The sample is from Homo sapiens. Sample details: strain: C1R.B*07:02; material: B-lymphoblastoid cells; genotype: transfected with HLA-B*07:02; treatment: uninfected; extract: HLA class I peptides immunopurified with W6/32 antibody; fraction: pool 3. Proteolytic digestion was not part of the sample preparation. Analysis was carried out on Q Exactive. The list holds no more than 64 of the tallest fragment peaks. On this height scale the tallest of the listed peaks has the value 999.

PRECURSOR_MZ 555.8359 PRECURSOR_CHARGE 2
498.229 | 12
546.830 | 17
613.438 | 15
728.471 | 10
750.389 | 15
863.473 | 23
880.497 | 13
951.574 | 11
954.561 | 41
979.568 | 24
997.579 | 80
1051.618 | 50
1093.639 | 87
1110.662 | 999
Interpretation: RPEDRILVL (0.90)
Molecular formula: C49H87N15O14; Theoretical neutral mass: 1109.6557 Da; Precursor mass error: +1.4 ppm; Explained intensity: 85%; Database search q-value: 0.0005; Precursor neutral mass: 1109.657 Da
What each peak is: 613.44 [y5]; 728.47 [y6]; 954.56 [y8]; 498.23 [b4]; 880.50 [b7]; 979.57 [b8]; 750.39 [b6-NH3]; 863.47 [b7-NH3]; 951.57 [a8]; 546.83 [parent-H2O(2+)]; 1110.66 [parent]